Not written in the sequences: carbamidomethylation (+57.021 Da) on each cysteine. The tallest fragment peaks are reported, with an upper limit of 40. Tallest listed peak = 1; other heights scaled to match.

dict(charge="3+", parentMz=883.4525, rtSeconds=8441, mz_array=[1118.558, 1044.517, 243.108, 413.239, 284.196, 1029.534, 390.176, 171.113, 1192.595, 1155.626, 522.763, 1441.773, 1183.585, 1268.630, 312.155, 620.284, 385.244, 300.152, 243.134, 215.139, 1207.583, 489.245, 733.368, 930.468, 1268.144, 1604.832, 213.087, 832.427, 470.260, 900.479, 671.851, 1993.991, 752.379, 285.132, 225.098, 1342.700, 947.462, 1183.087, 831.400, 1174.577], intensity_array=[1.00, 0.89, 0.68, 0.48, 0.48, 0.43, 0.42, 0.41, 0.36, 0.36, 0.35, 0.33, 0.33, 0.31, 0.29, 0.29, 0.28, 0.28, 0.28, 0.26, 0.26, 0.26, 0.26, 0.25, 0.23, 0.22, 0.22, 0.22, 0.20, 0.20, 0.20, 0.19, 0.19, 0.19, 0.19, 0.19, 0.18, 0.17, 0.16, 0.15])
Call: IGIEPIYDRGEVVYPDVIMVFHS (very high, 99%)
Mods: none; Theoretical neutral mass: 2647.3356 Da; Precursor mass error: +0.0 ppm; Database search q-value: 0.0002; Protein's organism: Aquifex aeolicus; Order not fixed by the main ion series: P5-V12, D16-V17, H22-S23
Fragment matches:
m/z 1118.558: y19++
m/z 1044.517: y9+
m/z 243.108: y2+
m/z 413.239: b4+
m/z 284.196: b3+
m/z 390.176: y3+
m/z 171.113: b2+
m/z 522.763: y9++
m/z 1441.773: b13+
m/z 1183.585: y20++ M+1
m/z 312.155: internal PDV
m/z 620.284: y5+
m/z 385.244: a4+
m/z 243.134: internal IE
m/z 215.139: internal IE-CO
m/z 1207.583: y10+
m/z 489.245: y4+
m/z 733.368: y6+
m/z 1268.144: y22++
m/z 1604.832: b14+
m/z 213.087: internal PD
m/z 671.851: b12++
m/z 285.132: internal FH
m/z 225.098: y2-H2O+
m/z 1342.700: b12+
m/z 947.462: y8+
m/z 1183.087: y20++
m/z 1174.577: y20-NH3++

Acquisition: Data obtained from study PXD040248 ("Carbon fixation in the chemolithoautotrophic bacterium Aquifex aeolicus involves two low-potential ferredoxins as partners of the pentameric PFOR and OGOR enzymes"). The specimen is from Aquifex aeolicus. Proteins were cut into peptides with trypsin. Fragmentation by HCD; spectra measured on Q Exactive.